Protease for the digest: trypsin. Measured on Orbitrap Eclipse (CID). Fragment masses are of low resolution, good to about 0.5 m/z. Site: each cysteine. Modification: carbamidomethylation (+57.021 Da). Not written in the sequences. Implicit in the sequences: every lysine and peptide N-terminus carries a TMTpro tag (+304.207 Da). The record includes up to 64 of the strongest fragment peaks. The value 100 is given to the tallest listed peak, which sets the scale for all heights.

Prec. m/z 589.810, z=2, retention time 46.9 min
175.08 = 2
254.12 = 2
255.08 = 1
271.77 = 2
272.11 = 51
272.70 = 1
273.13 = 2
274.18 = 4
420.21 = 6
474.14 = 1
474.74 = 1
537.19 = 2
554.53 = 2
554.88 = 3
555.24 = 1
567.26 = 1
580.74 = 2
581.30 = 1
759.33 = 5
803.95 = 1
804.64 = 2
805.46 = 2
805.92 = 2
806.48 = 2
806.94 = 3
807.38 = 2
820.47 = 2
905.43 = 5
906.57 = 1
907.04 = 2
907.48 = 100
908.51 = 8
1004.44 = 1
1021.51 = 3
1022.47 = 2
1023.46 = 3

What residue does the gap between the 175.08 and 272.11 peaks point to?
For a gap of 97.03, the match is proline (P), with residue mass 97.05.

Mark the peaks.
b5	907.48
y2	272.11
b5 13C	908.51
b1	420.21
y6	759.33
y1	175.08
b6	1004.44

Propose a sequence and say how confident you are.
DFPQDPR - probable

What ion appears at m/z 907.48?
m/z 907.48: b5, the first 5 residues (DFPQD), charge 1+.